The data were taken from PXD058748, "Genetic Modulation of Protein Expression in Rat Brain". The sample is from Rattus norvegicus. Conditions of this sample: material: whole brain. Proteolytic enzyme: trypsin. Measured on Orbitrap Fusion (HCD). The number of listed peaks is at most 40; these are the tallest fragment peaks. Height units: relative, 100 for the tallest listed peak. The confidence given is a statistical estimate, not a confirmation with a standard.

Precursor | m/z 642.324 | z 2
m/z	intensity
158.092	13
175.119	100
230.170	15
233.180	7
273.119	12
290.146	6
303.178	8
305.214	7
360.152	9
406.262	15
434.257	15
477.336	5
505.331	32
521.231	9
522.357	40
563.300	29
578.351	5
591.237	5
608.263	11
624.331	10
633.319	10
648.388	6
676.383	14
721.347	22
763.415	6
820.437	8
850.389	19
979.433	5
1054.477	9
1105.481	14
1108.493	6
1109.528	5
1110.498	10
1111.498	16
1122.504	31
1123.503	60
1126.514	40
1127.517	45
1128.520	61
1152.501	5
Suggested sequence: [+304.2071]-EEISGSSDR
ID confidence: very high, 99%
PTMs: a TMTpro tag on the N-terminus; Formula: C45[13C]7H87N13[15N]2O22; Monoisotopic mass: 1282.6326 Da; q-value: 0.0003; Precursor neutral mass: 1282.633 Da; Stretches of unproven order: none
Ion assignments:
| m/z | ion |
|---|---|
| 175.119 | y1 |
| 290.146 | y2 |
| 521.231 | y5 |
| 608.263 | y6 |
| 721.347 | y7 |
| 850.389 | y8 |
| 434.257 | b1 |
| 563.300 | b2 |
| 676.383 | b3 |
| 763.415 | b4 |
| 820.437 | b5 |
| 1109.528 | b8 |
| 158.092 | y1-NH3 |
| 273.119 | y2-NH3 |
| 360.152 | y3-NH3 |
| 591.237 | y6-NH3 |
| 406.262 | a1 |
| 648.388 | a3 |
| 633.319 | prec-H2O++ |
| 305.214 | cleaved tag |